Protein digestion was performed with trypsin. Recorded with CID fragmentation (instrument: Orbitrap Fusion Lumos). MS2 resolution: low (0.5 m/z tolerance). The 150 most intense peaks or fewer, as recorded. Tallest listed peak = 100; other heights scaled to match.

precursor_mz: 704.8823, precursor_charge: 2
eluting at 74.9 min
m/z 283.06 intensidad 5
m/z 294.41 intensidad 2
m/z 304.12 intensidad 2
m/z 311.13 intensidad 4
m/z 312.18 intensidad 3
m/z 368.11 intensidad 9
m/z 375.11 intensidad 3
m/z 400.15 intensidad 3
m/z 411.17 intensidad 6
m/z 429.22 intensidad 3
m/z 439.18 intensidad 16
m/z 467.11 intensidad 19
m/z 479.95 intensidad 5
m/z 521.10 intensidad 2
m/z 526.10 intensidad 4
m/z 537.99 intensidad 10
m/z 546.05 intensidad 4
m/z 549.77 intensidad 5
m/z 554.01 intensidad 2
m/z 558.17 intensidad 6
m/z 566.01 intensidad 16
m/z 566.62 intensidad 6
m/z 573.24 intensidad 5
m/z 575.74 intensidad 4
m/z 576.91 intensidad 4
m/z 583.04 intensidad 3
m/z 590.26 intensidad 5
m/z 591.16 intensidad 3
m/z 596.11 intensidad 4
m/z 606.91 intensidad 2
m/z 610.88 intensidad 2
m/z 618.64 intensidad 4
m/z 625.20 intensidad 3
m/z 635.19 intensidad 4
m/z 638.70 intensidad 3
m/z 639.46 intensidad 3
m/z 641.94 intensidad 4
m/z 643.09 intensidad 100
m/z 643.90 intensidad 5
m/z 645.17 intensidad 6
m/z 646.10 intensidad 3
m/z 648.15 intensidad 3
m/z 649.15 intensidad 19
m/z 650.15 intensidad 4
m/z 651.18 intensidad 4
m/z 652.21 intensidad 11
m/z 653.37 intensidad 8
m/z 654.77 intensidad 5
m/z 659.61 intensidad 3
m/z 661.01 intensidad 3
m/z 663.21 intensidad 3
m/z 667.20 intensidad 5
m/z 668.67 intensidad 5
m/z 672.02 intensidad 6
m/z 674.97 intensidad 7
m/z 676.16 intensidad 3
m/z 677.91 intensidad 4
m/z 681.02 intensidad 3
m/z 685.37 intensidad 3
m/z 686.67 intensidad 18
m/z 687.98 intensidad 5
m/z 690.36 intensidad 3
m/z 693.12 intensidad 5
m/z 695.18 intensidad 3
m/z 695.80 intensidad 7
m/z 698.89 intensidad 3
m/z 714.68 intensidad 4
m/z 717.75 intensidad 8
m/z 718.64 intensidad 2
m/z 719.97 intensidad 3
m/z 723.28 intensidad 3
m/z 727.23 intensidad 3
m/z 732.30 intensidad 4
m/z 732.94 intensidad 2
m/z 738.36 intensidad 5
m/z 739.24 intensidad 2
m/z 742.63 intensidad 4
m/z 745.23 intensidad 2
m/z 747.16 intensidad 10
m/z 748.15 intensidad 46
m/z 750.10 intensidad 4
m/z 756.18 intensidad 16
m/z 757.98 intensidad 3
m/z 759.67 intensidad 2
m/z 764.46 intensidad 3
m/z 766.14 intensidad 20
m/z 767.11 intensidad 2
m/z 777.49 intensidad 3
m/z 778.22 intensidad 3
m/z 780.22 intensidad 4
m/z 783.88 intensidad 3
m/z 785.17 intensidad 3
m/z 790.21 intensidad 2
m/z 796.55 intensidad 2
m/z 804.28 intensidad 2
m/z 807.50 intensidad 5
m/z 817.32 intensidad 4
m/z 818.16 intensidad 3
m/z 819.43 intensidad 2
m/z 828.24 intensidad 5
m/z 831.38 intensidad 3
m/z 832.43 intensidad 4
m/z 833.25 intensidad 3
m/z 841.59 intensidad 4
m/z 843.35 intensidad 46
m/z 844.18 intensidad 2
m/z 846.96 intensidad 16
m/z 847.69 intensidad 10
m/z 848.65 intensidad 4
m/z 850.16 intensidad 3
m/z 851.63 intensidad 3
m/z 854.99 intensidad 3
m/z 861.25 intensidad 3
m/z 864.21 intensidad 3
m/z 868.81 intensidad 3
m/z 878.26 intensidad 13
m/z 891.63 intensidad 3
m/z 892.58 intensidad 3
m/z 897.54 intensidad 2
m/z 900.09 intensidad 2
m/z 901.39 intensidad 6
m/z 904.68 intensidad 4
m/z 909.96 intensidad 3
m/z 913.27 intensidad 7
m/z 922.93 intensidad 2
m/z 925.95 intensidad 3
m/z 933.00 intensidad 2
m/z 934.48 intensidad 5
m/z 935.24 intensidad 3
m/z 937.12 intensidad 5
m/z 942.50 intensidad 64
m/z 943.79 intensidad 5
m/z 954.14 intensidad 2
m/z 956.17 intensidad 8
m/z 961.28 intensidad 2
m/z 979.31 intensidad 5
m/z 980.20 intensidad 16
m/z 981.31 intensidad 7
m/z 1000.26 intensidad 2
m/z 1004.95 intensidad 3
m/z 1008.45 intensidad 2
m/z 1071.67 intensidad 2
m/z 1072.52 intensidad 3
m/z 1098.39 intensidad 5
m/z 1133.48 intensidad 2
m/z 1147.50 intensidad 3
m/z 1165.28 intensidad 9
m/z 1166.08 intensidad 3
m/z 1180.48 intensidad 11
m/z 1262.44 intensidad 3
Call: YFGVVSIPGNVTR
Match probability: 99%
Other contenders: none
PTMs: none; Elemental formula: C65H101N17O18; Explained intensity: 39%; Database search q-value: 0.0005; Measured neutral mass: 1407.750 Da; Order not shown by the fragments: Y1-F2, P8-N10, T12-R13
Peak identities:
283.06 a(2)
311.13 b(2)
368.11 b(3)
375.11 y(3)
439.18 a(4)
467.11 b(4)
566.01 b(5)
635.19 b(6)-H2O
643.09 y(6)
643.90 y(6) M+1
748.15 b(7)-H2O
756.18 y(7)
766.14 b(7)
767.11 b(7) M+1
843.35 y(8)
844.18 y(8) M+1
942.50 y(9)
1133.48 b(11)